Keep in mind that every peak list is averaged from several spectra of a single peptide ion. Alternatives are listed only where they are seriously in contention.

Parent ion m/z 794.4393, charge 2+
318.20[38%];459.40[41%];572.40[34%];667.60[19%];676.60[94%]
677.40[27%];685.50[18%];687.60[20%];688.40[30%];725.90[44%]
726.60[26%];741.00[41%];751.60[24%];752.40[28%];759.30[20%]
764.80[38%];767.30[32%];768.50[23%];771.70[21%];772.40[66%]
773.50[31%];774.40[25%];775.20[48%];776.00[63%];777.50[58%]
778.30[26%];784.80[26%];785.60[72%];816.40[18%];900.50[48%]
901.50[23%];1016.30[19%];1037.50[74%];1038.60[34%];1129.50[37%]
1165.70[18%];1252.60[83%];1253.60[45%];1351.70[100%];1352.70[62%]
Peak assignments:
b(3)-H2O 318.20
y(4) 459.40
y(5) 572.40
y(12)++ 676.60
y(6) 685.50
b(6) 688.40
y(13)++ 725.90
y(7) 772.40
y(7) isotope 773.50
precursor-H2O++ 785.60
b(7) 816.40
y(8) 900.50
y(8) isotope 901.50
y(9) 1037.50
y(9) isotope 1038.60
b(10) 1129.50
y(10) 1165.70
y(11) 1252.60
y(11) isotope 1253.60
y(12) 1351.70
y(12) isotope 1352.70
Ranking:
1) HVVSQHQSLLGNIR	very strong, 99%
Share of listed intensity explained: 63%
Bonds covered: 10 of 13
Protein's organism: Rattus norvegicus

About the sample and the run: Taxon: Rattus norvegicus. Spectra were acquired by CID fragmentation. Fragment tolerance: 0.5 m/z.